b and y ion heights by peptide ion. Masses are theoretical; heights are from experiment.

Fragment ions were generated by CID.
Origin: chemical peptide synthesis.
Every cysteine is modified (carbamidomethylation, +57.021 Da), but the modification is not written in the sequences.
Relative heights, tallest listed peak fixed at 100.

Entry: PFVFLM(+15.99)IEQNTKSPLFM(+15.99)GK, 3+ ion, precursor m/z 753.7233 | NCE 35
245.128	16	b2
344.197	15	b3
351.170	2	y3
462.255	2	y8^2
491.265	8	b4
498.238	3	y4
569.800	6	y10^2
604.349	8	b5
611.322	1	y5
633.829	9	y11^2
698.350	6	y12^2
708.375	14	y6
732.881	53	b12^2
776.397	2	b13^2
795.407	14	y7
828.410	30	y14^2
864.469	6	b7
884.952	36	y15^2
923.502	3	y8
958.486	87	y16^2
993.511	6	b8
1008.021	100	y17^2
1024.550	3	y9
1028.518	1	b17^2
1081.555	16	y18^2
1121.570	3	b9
1138.593	4	y10
1235.613	1	b10
1336.661	2	b11